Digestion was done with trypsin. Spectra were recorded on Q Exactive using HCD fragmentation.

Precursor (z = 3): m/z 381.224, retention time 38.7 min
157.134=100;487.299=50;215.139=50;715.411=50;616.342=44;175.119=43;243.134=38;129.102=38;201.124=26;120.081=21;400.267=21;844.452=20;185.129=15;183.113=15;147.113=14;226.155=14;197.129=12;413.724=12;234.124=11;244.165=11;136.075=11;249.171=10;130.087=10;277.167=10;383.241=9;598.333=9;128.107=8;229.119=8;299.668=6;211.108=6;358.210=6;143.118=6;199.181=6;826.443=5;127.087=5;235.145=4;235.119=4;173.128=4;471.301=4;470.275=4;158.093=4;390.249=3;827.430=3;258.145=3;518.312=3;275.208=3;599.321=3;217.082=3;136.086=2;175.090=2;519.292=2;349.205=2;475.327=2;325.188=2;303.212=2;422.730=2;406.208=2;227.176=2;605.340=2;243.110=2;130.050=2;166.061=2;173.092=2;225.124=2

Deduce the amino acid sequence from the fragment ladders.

With a charge of 3+, the precursor at m/z 381.224 amounts to 1140.650 Da as a neutral molecule.

The y-ion series, read from the C-terminus, with a start of 19.018 (water plus a proton):
y1 175.119: +156.101 = R
y2 303.212: +128.093 = K
y3 400.267: +97.055 = P
y4 487.299: +87.032 = S
y5 616.342: +129.043 = E
y6 715.411: +99.069 = V
y7 844.452: +129.041 = E
Whole peptide (MH+) minus the last y ion: 297.21 = a stretch that the mass alone does not identify

These singly charged ions give only part of the sequence: <297.21>EVESPKR.

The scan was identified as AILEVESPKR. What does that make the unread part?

297.21: AIL, 297.205 by calculation
The peptide's calculated mass is 1140.650 Da.

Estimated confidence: 99%
Fragment matches: 157.134 is a2, 158.093 is y1-NH3, 175.119 is y1, 185.129 is b2, 199.181 is int IL-CO, 201.124 is int EV-CO, 211.108 is int EV-H2O, 215.139 is int LE-CO, 217.082 is int ES, 225.124 is int LE-H2O, 226.155 is int PK, 227.176 is int IL, 229.119 is int EV, 235.145 is y4-H2O++, 243.134 is int LE, 299.668 is y5-H2O++, 303.212 is y2, 349.205 is y6-H2O++, 358.210 is y6++, 383.241 is y3-NH3, 400.267 is y3, 413.724 is y7-H2O++, 422.730 is y7++, 470.275 is y4-NH3, 487.299 is y4, 598.333 is y5-H2O, 599.321 is y5-NH3, 616.342 is y5, 715.411 is y6, 826.443 is y7-H2O, 827.430 is y7-NH3, 844.452 is y7